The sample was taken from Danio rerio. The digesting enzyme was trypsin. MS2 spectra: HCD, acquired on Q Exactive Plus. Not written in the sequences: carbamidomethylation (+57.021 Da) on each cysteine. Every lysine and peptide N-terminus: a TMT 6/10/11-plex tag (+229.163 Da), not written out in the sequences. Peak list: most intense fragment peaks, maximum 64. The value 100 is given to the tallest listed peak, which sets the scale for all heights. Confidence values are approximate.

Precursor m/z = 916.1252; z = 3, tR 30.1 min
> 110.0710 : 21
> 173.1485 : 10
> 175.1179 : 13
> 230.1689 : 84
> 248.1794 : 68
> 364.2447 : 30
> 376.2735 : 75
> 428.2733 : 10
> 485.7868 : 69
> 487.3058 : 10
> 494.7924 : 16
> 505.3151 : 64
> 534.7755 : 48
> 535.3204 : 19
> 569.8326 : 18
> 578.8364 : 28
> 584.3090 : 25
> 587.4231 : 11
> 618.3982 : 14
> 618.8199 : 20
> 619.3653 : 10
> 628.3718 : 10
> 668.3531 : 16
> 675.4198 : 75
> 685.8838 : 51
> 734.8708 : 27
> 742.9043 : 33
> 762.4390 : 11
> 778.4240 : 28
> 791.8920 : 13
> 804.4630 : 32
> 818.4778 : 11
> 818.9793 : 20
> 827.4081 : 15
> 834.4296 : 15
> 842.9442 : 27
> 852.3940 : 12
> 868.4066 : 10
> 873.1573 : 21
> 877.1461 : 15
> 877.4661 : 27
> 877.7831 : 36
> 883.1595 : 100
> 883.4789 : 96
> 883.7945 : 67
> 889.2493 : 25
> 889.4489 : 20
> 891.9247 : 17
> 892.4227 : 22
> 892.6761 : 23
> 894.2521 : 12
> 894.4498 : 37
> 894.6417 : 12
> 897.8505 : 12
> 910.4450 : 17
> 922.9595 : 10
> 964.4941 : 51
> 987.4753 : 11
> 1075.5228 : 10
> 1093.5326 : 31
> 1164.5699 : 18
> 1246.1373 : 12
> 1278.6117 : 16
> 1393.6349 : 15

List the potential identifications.
KAS[Phospho]QDVSVDNAECEGIEK
Est. probability: 0.99

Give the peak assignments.
  230.1689 intact tag
  376.2735 y1
  675.4198 y4
  485.7868 b5-H3PO4²⁺
  505.3151 y2
  685.8838 b9-H3PO4²⁺
  964.4941 y6
  534.7755 b5²⁺
  742.9043 b10-H3PO4²⁺
  804.4630 y5
  1093.5326 y7
  364.2447 b3-H3PO4²⁺
  778.4240 b11-H3PO4²⁺
  578.8364 b7-H3PO4²⁺
  734.8708 b9²⁺
  842.9442 b12-H3PO4²⁺
  584.3090 b6²⁺
  892.4227 b12²⁺ 13C
  618.8199 b7-H2O²⁺
  535.3204 b6-H3PO4²⁺
  1164.5699 y8
  910.4450 parent-NH3³⁺
  891.9247 b12²⁺
  668.3531 b8-H2O²⁺
  1278.6117 y9
  1393.6349 y10
  827.4081 b11²⁺
  618.3982 y3
  791.8920 b10²⁺
  987.4753 b14-H3PO4²⁺
  587.4231 b1
  628.3718 b8-H3PO4²⁺
  487.3058 y2-H2O
  922.9595 b13-H3PO4²⁺
  1075.5228 y7-H2O
  428.2733 b4-H3PO4²⁺

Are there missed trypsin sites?
1 (after K1).